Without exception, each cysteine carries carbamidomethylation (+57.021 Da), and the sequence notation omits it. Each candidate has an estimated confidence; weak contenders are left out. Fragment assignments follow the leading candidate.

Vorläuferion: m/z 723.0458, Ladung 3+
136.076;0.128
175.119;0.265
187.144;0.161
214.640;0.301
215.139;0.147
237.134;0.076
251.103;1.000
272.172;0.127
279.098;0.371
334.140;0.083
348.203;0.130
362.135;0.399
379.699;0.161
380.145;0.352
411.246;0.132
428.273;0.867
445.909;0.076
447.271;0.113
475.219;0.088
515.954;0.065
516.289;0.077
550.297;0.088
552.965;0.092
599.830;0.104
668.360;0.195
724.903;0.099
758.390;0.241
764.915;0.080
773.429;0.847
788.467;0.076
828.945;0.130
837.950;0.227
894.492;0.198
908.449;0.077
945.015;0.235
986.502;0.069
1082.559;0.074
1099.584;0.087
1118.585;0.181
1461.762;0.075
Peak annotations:
175.119,y1 +R
428.273,y3 +PR
214.640,y3^2
758.390,y6 +SQD
379.699,y6^2
986.502,y8 +LD
1099.584,y9 +L
550.297,y9^2
599.830,y10^2 +V
668.360,y11^2 +H
724.903,y12^2 +L
773.429,y13^2 +P
837.950,y14^2 +E
894.492,y15^2 +L
945.015,y16^2 +T
279.098,b2 +DY
380.145,b3 +T
411.246,y3-NH3
1082.559,y9-NH3
764.915,y13-NH3^2
828.945,y14-H2O^2
362.135,b3-H2O
475.219,b4-H2O
251.103,a2
187.144,int. TL-CO
215.139,int. TL
237.134,int. HV
348.203,int. PLH
447.271,int. PLHV
136.076,imm. Y
Assignment: DYTLEPLHVLLDSQDPRR
Chance of being right: 0.99
Next best: none
Formula: C95H151N27O31
Bonds covered: 12 of 17
Protein match: Perforin-1 (PRF1, P14222)
Position in protein: 340-357
Species: Homo sapiens
Observed mass: 2166.116 Da
Residues whose order the peaks leave open: D1-Y2, L11-D12, S13-D15, P16-R17

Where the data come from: Sample species: Homo sapiens. The sample: clinical group: histologically normal; time: adult; material: natural killer cells; extract: basic reversed-phase peptide fractionation; method: basic reversed-phase fractionation, LTQ Orbitrap Elite; fraction: 17. How were the ions fragmented? By HCD.